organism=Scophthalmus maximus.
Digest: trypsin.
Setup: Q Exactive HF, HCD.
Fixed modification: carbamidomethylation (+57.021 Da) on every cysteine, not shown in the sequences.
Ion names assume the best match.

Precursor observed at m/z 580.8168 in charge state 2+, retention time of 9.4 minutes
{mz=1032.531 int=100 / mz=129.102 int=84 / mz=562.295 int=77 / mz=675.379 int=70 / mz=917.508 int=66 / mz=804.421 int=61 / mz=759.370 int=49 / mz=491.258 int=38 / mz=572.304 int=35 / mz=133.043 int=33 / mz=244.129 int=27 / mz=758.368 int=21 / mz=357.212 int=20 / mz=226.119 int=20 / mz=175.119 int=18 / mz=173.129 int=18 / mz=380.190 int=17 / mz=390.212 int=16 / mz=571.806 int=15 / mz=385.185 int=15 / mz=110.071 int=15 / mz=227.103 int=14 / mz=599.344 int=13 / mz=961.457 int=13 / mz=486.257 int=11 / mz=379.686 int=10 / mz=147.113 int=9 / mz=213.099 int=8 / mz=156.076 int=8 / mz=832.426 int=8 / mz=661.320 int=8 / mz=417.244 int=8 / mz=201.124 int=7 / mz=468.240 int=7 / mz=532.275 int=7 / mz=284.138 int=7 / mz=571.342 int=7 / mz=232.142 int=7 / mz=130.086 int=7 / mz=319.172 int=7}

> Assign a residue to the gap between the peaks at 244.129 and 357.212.
A residue mass of 113.084, that of leucine or isoleucine (L/I), matches the observed gap of 113.083.

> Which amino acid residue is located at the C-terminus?
Arginine [R].

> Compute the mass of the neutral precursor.
Mass (neutral) 1159.619 Da, computed as (m/z − 1.00728) × 2.

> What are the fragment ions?
175.119	y1
226.119	b2-H2O
227.103	b2-NH3
232.142	y2
244.129	b2
319.172	y3
357.212	b3
390.212	y4
468.240	b4-H2O
486.257	b4
491.258	y5
562.295	y6
571.342	a5
571.806	precursor-H2O++
572.304	precursor-NH3++
599.344	b5
675.379	y7
804.421	y8
917.508	y9
1032.531	y10

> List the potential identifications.
KDLELATASGR - 0.99

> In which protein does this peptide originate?
Delta-1-pyrroline-5-carboxylate synthase (F2P81_020009, A0A6A4S509), residues 391 to 401; number of other genes with the same peptide: 2.

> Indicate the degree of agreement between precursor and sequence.
Theoretical m/z = 580.8171, thus error = -0.6 ppm.

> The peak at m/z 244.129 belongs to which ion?
Assignment for m/z 244.129: b2, i.e. the first 2 residues (KD), charge 1+.

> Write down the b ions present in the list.
b2, b3, b4 and b5.